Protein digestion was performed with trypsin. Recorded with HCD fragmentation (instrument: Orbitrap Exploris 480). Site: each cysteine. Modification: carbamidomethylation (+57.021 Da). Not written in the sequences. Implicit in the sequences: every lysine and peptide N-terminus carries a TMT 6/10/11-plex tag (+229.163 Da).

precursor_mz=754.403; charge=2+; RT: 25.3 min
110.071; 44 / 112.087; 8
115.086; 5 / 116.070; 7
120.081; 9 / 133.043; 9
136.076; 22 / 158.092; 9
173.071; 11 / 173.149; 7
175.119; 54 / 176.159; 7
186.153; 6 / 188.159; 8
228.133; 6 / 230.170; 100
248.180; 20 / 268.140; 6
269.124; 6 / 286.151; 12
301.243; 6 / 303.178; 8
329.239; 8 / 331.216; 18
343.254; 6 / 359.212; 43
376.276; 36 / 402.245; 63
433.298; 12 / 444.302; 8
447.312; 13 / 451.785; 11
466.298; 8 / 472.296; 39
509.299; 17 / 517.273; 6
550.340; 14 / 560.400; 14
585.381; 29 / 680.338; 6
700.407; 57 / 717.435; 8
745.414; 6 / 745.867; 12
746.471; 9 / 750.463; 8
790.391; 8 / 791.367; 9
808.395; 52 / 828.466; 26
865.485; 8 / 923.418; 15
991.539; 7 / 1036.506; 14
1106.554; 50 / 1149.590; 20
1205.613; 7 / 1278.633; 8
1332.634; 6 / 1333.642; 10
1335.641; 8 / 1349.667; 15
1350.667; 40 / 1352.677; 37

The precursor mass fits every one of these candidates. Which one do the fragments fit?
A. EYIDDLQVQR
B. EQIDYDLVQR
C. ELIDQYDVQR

ELIDQYDVQR, option C. Matched b and y ions per candidate: 7 for A, 7 for B and 16 for C.

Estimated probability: 99%
Marked peaks: imm R-NH3 at 112.09, imm Y at 136.08, y1-NH3 at 158.09, y1 at 175.12, VQ internal at 228.13, cleaved tag at 230.17, y2-NH3 at 286.15, y2 at 303.18, a1 at 331.22, b1 at 359.21, y3 at 402.25, a2 at 444.30, b2 at 472.30, y4 at 517.27, b3 at 585.38, y5 at 680.34, b4 at 700.41, y6-H2O at 790.39, y6-NH3 at 791.37, y6 at 808.40, b5 at 828.47, y7 at 923.42, b6 at 991.54, y8 at 1036.51, b7 at 1106.55, y9 at 1149.59